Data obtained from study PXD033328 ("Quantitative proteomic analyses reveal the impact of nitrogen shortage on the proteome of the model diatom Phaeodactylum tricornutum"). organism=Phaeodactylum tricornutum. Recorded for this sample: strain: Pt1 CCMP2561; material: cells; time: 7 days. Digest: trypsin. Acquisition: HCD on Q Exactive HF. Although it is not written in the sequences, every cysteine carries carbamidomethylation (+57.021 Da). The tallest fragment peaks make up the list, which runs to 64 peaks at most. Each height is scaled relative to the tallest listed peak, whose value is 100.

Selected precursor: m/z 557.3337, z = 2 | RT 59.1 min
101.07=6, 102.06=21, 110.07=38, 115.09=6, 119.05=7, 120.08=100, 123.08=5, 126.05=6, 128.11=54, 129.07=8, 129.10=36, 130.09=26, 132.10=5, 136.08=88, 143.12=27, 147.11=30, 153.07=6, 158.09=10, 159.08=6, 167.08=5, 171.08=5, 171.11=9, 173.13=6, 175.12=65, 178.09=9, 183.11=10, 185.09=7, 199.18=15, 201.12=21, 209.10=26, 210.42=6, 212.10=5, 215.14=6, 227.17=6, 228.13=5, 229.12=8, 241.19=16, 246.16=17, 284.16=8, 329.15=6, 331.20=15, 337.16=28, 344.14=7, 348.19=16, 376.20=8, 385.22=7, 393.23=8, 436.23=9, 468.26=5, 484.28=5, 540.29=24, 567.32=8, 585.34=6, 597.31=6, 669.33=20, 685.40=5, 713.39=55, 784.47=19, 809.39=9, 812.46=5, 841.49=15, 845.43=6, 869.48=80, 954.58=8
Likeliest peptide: RVEVTQVGIL, very high, 99%
Mods: none; Molecular formula: C49H88N14O15; Calculated mass: 1112.6554 Da; Matched intensity: 24%; Source protein: Uncharacterized protein (PHATRDRAFT_47491, B7G3J3); Protein positions: 211-220; Organism: Phaeodactylum tricornutum; Residues whose order the peaks leave open: R1-E3
Peak annotations:
101.07=6 immonium Q, 102.06=21 immonium E, 110.07=38 ?, 115.09=6 ?, 119.05=7 ?, 120.08=100 ?, 123.08=5 ?, 126.05=6 ?, 128.11=54 ?, 129.07=8 ?, 129.10=36 ?, 130.09=26 ?, 132.10=5 y_1, 136.08=88 ?, 143.12=27 ?, 147.11=30 ?, 153.07=6 ?, 158.09=10 ?, 159.08=6 ?, 167.08=5 ?, 171.08=5 ?, 171.11=9 ?, 173.13=6 ?, 175.12=65 ?, 178.09=9 ?, 183.11=10 ?, 185.09=7 ?, 199.18=15 ?, 201.12=21 ?, 209.10=26 ?, 210.42=6 ?, 212.10=5 ?, 215.14=6 ?, 227.17=6 y_2-18, 228.13=5 ?, 229.12=8 ?, 241.19=16 ?, 246.16=17 ?, 284.16=8 b_5-18^2+, 329.15=6 ?, 331.20=15 ?, 337.16=28 ?, 344.14=7 ?, 348.19=16 b_6-18^2+, 376.20=8 ?, 385.22=7 b_3, 393.23=8 ?, 436.23=9 ?, 468.26=5 ?, 484.28=5 b_4, 540.29=24 ?, 567.32=8 b_5-18, 585.34=6 b_5, 597.31=6 ?, 669.33=20 ?, 685.40=5 a_6, 713.39=55 b_6, 784.47=19 a_7, 809.39=9 ?, 812.46=5 b_7, 841.49=15 a_8, 845.43=6 ?, 869.48=80 b_8, 954.58=8 ?
Likely interfering peptide: AHQVVEDGYEFFAR, charge 3, m/z 556.60; its peaks: 175.12 y_1; 209.10 b_2; 246.16 y_2; 337.16 b_3; 393.23 y_3; 436.23 b_4; 540.29 y_4; 669.33 y_5